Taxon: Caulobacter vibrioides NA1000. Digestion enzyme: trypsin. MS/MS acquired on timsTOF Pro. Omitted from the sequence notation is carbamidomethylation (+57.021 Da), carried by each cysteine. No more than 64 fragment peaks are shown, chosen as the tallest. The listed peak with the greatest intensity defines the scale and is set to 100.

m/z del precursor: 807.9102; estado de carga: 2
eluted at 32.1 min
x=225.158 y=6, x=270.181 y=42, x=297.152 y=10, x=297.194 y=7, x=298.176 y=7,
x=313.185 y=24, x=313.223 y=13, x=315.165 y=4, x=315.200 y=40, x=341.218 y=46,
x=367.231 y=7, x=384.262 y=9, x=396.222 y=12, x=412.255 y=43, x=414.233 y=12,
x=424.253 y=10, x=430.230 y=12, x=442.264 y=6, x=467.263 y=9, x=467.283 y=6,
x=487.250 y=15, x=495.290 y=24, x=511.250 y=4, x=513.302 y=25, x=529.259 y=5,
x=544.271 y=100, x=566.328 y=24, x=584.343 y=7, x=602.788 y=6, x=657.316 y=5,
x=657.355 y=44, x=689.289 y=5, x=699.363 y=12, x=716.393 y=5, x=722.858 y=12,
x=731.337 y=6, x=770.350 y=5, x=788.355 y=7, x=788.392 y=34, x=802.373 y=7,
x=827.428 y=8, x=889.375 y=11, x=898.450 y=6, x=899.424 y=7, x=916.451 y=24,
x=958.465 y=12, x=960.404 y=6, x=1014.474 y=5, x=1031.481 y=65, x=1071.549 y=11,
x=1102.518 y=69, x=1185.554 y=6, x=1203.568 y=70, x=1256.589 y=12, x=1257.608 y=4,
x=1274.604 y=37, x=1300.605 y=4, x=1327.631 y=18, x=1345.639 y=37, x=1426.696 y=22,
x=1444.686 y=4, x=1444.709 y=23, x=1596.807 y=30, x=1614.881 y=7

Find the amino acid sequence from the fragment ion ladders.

The precursor m/z of 807.9102 at charge 2+ translates to a neutral mass of 1613.806 Da.

Beginning at water plus a proton (19.018), read the y ions from the C-terminus:
y? 315.200: +296.182 = a gap, not read here
y? 430.230: +115.030 = D
y? 487.250: +57.020 = G
y? 544.271: +57.021 = G
y? 657.355: +113.084 = L/I
y? 788.392: +131.037 = M
y? 916.451: +128.059 = Q
y? 1031.481: +115.030 = D
y? 1102.518: +71.037 = A
y? 1203.568: +101.050 = T
y? 1274.604: +71.036 = A
y? 1345.639: +71.035 = A
y? 1444.709: +99.070 = V
MH+ exceeds the last y ion by 170.10, corresponding to a gap, perhaps A + V, or G + L/I

b series, read from the N-terminus, starting from a proton (1.007):
b? 270.181: +269.174 = a gap, perhaps L/I + R
b? 341.218: +71.037 = A
b? 412.255: +71.037 = A
b? 513.302: +101.047 = T
b? 584.343: +71.041 = A
b? 699.363: +115.020 = D
b? 827.428: +128.065 = Q
b? 958.465: +131.037 = M
b? 1071.549: +113.084 = L/I

Reading, N- to C-terminus: {170.10}VAATADQMLGGD{296.182} (unresolved stretches are given as masses). Any L could be I.

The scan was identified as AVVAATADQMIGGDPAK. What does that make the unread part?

Gap 170.10 -> AV (170.106)
Gap 296.182 -> PAK (296.185)
Peptide mass: 1613.808 Da (calculated).

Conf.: confident
Marked peaks: 270.181 is b(3); 297.194 is y(3)-H2O; 298.176 is y(3)-NH3; 313.223 is a(4); 315.165 is int AATA; 315.200 is y(3); 341.218 is b(4); 384.262 is a(5); 412.255 is b(5); 430.230 is y(4); 487.250 is y(5); 495.290 is b(6)-H2O; 513.302 is b(6); 544.271 is y(6); 566.328 is b(7)-H2O; 584.343 is b(7); 657.355 is y(7); 699.363 is b(8); 722.858 is y(15) 2+; 788.392 is y(8); 827.428 is b(9); 898.450 is y(9)-H2O; 899.424 is y(9)-NH3; 916.451 is y(9); 958.465 is b(10); 1031.481 is y(10); 1071.549 is b(11); 1102.518 is y(11); 1185.554 is y(12)-H2O; 1203.568 is y(12); 1256.589 is y(13)-H2O; 1274.604 is y(13); 1327.631 is y(14)-H2O; 1345.639 is y(14); 1426.696 is y(15)-H2O; 1444.709 is y(15)